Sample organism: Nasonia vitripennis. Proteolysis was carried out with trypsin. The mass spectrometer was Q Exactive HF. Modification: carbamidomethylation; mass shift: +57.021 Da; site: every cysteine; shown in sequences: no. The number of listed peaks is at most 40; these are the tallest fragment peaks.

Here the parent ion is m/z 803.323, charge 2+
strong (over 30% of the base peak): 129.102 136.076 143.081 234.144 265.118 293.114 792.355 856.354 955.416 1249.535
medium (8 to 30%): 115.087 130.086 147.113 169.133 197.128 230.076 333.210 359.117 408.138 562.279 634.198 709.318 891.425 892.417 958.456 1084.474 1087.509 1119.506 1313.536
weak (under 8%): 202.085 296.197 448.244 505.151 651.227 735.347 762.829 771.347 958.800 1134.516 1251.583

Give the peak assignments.
Imm-Y = 136.076, a2 = 265.118, y1-H2O = 129.102, y2 = 234.144, b2 = 293.114, y7 = 856.354, y7-CH4SO = 792.355, y8 = 955.416, y11-CH4SO = 1249.535, y8-CH4SO = 891.425, y1 = 147.113, int(EDN) = 359.117, y6 = 709.318, b5-NH3 = 634.198, b3 = 408.138, y11 = 1313.536, y9 = 1084.474, y5 = 562.279, y1-NH3 = 130.086, y3 = 333.210, int(DN) = 230.076, b5 = 651.227, y10-CH4SO = 1134.516, b4-NH3 = 505.151, y4 = 448.244

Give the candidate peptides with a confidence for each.
YEDNEVM[Oxidation]M[Oxidation]NDVSK [0.99]

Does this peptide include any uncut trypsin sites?
None present.

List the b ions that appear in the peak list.
b2, b3 and b5.

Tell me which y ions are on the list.
y1, y2, y3, y4, y5, y6, y7, y8, y9 and y11.